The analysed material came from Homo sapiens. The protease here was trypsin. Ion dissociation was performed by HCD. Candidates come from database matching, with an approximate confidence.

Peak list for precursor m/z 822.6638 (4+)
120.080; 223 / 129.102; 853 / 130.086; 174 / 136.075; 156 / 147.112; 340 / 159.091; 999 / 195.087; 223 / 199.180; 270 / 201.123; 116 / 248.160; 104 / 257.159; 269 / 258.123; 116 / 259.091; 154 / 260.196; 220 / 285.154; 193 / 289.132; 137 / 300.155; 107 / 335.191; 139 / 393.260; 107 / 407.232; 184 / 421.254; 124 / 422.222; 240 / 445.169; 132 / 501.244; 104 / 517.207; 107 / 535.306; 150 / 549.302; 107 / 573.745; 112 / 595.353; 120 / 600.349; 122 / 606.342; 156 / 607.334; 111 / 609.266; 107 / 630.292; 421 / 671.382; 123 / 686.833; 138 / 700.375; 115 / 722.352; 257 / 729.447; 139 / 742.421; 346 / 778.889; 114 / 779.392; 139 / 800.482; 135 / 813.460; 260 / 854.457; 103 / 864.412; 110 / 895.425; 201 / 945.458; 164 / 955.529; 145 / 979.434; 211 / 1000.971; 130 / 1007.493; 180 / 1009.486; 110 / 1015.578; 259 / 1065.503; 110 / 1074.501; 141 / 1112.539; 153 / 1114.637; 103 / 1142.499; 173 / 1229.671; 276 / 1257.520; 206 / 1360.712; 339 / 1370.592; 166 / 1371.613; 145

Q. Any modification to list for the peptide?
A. Yes, this peptide carries carbamylation on the N-terminus.

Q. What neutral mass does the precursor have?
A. 3286.626 Da, where the mass equals 4 times (m/z − 1.00728).

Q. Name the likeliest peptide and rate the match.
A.
1. (carb)-VLKPNFAAAWEEVGDTFEKEETFALSSTK | 99%

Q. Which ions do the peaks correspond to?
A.
- imm F, 120.080
- y1-H2O, 129.102
- y1-NH3, 130.086
- y1, 147.112
- imm W, 159.091
- y2, 248.160
- y3, 335.191
- b7^2, 407.232
- y4, 422.222
- int WEE, 445.169
- int PNFAA, 501.244
- y5, 535.306
- b5, 595.353
- y6, 606.342
- b6, 742.421
- b7, 813.460
- y8, 854.457
- y16^2, 895.425
- b9, 955.529
- y18-NH3^2, 1000.971
- y18^2, 1009.486
- y10, 1112.539